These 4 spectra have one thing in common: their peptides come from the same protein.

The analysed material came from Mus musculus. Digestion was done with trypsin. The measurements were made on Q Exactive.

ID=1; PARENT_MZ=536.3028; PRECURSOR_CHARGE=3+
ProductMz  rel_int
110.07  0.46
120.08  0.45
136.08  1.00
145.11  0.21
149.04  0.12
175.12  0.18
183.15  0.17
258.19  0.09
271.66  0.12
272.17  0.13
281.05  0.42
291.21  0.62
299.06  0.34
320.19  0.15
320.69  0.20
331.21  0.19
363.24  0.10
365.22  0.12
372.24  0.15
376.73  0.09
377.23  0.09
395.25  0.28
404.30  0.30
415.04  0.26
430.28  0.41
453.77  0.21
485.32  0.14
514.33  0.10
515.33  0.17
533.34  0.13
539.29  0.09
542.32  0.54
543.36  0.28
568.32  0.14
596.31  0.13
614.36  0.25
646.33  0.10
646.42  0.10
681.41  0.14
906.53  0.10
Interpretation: [iTRAQ4plex]-NLIEMSELEIK[iTRAQ4plex] (confidence 0.98)
Fragment matches: whole tag at 145.11 | y1 at 291.21 | b2 at 372.24 | y2 at 404.30 | b3 at 485.32 | y3-H2O at 515.33 | y3 at 533.34 | b4 at 614.36 | y4 at 646.42

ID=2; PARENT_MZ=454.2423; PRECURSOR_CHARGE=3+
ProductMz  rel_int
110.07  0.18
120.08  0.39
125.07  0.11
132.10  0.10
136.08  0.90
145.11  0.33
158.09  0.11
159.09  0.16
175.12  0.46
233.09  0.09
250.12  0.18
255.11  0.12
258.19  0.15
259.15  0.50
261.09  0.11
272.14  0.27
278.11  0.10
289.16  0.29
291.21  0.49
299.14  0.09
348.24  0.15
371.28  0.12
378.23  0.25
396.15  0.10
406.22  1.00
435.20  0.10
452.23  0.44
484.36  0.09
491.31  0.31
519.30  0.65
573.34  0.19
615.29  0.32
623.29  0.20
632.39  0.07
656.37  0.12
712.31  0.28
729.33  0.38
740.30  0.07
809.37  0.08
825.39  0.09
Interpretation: [iTRAQ4plex]-NFLINYYNR (confidence 0.99)
Fragment matches: imm. F at 120.08 | imm. Y at 136.08 | whole tag at 145.11 | y1-NH3 at 158.09 | y1 at 175.12 | int. NY-CO at 250.12 | b1 at 259.15 | y2-NH3 at 272.14 | int. NY at 278.11 | y2 at 289.16 | a2 at 378.23 | b2 at 406.22 | y3-NH3 at 435.20 | y3 at 452.23 | a3 at 491.31 | b3 at 519.30 | y4 at 615.29 | b4 at 632.39 | y5-NH3 at 712.31 | y5 at 729.33 | y6-NH3 at 825.39

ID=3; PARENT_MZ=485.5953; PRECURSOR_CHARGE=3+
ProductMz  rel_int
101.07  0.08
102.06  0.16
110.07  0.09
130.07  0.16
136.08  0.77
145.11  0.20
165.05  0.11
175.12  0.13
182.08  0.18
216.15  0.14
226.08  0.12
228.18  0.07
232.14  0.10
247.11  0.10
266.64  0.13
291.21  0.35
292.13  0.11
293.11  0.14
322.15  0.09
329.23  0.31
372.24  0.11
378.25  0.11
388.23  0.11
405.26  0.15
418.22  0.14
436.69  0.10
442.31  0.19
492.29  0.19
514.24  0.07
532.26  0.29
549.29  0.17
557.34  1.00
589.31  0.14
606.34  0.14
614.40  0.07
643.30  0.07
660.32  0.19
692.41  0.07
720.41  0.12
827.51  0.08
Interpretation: [iTRAQ4plex]-ALIDYENSNK[iTRAQ4plex] (confidence 0.99)
Fragment matches: imm. E at 102.06 | imm. Y at 136.08 | whole tag at 145.11 | b1 at 216.15 | y1 at 291.21 | int. YE at 293.11 | b2 at 329.23 | y2-NH3 at 388.23 | y2 at 405.26 | b3 at 442.31 | y3 at 492.29 | b4 at 557.34 | y4-NH3 at 589.31 | y4 at 606.34 | a5 at 692.41 | b5 at 720.41

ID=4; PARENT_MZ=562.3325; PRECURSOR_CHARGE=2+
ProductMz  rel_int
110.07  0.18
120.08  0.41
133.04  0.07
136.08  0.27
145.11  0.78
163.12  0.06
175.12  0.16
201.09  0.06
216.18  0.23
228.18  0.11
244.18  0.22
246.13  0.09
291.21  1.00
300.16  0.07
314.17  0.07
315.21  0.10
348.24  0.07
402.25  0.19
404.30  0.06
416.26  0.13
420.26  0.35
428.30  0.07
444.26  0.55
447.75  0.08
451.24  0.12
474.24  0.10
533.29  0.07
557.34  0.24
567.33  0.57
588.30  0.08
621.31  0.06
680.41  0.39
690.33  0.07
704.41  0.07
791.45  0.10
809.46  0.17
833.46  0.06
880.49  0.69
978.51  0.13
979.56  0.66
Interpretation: [iTRAQ4plex]-VAELFEK[iTRAQ4plex] (confidence 0.99)
Fragment matches: imm. F at 120.08 | whole tag at 145.11 | int. AE at 201.09 | a1 at 216.18 | b1 at 244.18 | y1 at 291.21 | int. AEL at 314.17 | b2 at 315.21 | y2-H2O at 402.25 | a3 at 416.26 | y2 at 420.26 | b3 at 444.26 | b4 at 557.34 | y3 at 567.33 | y4 at 680.41 | b5 at 704.41 | y5-H2O at 791.45 | y5 at 809.46 | b6 at 833.46 | y6 at 880.49

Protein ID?
Sorting nexin-5 (Snx5, Q9D8U8).

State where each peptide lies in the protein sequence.
NFLINYYNR (214-222), VAELFEK (269-275), ALIDYENSNK (315-324), NLIEMSELEIK (375-385).

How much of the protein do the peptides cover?
37 of 404 amino acid residues (9%).